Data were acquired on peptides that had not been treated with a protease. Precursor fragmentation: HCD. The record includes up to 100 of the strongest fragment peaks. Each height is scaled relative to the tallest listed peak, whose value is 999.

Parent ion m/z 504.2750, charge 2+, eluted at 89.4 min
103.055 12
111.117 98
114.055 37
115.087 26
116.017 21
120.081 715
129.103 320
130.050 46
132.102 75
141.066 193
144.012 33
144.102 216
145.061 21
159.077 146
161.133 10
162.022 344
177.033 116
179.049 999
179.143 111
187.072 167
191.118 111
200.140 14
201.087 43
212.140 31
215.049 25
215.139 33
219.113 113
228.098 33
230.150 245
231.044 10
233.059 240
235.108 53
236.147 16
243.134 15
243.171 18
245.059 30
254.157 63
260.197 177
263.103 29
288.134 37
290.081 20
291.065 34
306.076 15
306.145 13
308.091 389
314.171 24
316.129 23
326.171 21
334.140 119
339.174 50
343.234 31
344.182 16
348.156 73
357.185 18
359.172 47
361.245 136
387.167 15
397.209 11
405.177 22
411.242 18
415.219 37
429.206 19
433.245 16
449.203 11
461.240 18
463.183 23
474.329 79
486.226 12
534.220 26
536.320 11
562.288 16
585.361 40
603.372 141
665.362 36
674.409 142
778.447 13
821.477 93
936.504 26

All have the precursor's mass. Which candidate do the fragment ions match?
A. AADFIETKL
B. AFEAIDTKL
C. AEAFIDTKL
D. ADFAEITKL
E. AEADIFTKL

Answer: D
Ion types: b and y; matched: 7 for A, 6 for B, 5 for C, 13 for D and 5 for E.

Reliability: confident, 99%
Annotation: 120.081 (imm(F)) | 132.102 (y1) | 159.077 (a2) | 187.072 (b2) | 243.171 (y2-17) | 260.197 (y2) | 306.145 (a3) | 314.171 (internal AEI) | 316.129 (b3-18) | 326.171 (internal EIT-18) | 334.140 (b3) | 343.234 (y3-18) | 344.182 (internal EIT) | 348.156 (internal FAE) | 361.245 (y3) | 387.167 (b4-18) | 405.177 (b4) | 411.242 (y7^2+) | 415.219 (internal AEIT) | 461.240 (internal FAEI) | 463.183 (internal DFAE) | 474.329 (y4) | 534.220 (b5) | 585.361 (y5-18) | 603.372 (y5) | 674.409 (y6) | 821.477 (y7) | 936.504 (y8)